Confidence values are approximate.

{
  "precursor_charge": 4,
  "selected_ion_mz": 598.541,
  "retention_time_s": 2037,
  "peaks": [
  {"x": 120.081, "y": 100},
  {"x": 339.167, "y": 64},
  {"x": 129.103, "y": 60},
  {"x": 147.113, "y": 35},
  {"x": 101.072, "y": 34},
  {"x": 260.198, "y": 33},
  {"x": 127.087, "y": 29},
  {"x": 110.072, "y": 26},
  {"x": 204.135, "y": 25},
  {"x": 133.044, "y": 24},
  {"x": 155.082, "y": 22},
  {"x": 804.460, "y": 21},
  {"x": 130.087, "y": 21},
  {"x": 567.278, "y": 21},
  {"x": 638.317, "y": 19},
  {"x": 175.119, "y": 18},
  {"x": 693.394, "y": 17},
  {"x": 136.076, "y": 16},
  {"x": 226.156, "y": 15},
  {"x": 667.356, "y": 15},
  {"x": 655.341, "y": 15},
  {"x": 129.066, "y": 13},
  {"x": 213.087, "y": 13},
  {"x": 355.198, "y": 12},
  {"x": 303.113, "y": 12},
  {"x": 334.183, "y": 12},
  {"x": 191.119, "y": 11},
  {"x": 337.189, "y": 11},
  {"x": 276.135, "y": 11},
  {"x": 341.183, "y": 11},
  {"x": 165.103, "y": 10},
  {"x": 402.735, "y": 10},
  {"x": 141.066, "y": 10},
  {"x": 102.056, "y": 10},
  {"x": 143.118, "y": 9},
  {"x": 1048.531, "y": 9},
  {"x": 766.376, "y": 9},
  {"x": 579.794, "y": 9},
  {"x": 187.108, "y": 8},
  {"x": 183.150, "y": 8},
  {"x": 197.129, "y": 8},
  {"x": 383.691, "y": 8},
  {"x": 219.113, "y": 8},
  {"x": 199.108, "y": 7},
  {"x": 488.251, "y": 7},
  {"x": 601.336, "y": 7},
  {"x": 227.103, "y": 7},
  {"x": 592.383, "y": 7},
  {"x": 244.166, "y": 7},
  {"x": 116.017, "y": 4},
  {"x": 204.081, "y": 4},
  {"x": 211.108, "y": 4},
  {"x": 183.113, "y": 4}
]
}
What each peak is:
147.11: y1 +K
204.14: y2 +G
592.38: y5 +KFL
804.46: y7 +PD
402.74: y7^2
1048.53: y9 +ED
226.16: b2 +KP
355.20: b3 +E
567.28: b5 +PD
638.32: b6 +A
766.38: b7 +Q
383.69: b7^2
129.10: y1-H2O
130.09: y1-NH3
187.11: y2-NH3
579.79: y10-H2O^2
337.19: b3-H2O
303.11: int. C(+57.02)AA
341.18: int. PDK
488.25: int. PDKF
601.34: int. PDKFL
101.07: immonium Q
102.06: immonium E
120.08: immonium F
133.04: immonium C(cam)
Candidate: KPEPDAQC(+57.02)AAFQEDPDKFLGK [near certain]
Modifications: carbamidomethylation on C8; Calculated mass: 2390.1213 Da; Bond coverage: 10 of 20; Order taken from the database: K1-P2, P4-D5, C8-Q12, E13-D14, P15-D16, K17-L19

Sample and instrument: Species sampled: Equus caballus. The sample: material: synovial fluid; extract: native (no depletion). Enzyme used for proteolysis: trypsin. Instrument | Q Exactive.